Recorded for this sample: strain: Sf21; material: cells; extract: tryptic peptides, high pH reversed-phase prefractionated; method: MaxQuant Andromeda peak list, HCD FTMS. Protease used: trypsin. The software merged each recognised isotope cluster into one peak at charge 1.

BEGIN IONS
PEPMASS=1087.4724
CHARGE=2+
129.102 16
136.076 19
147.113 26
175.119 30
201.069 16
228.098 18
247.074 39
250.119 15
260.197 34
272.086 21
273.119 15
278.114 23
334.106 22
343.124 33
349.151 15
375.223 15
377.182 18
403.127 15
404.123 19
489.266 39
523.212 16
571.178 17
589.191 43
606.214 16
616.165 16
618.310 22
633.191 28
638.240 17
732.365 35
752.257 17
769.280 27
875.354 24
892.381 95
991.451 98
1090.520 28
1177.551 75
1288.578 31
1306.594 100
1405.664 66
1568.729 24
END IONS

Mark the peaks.
ion	m/z
y1	147.11
y2	260.20
y3	375.22
y4	489.27
y5	618.31
y7	892.38
y8	991.45
y9	1090.52
y10	1177.55
y11	1306.59
y12	1405.66
y13	1568.73
b2	247.07
b3	334.11
b6	606.21
b7	769.28
y1-H2O	129.10
y7-NH3	875.35
y11-H2O	1288.58
b4-H2O	403.13
b6-NH3	589.19
b7-NH3	752.26
internal NY-CO	250.12
internal SAN	273.12
internal NY	278.11
internal ANY	349.15
internal NYV	377.18
internal C[Carbamidomethyl]NE	404.12
immonium Y	136.08

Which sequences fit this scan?
MDSSANYVESVVC[Carbamidomethyl]NENDLK
Probability: 99%

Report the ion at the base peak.
Identity of m/z 1306.594: y11 - the last 11 residues (ESVVCNENDLK), charge 1+.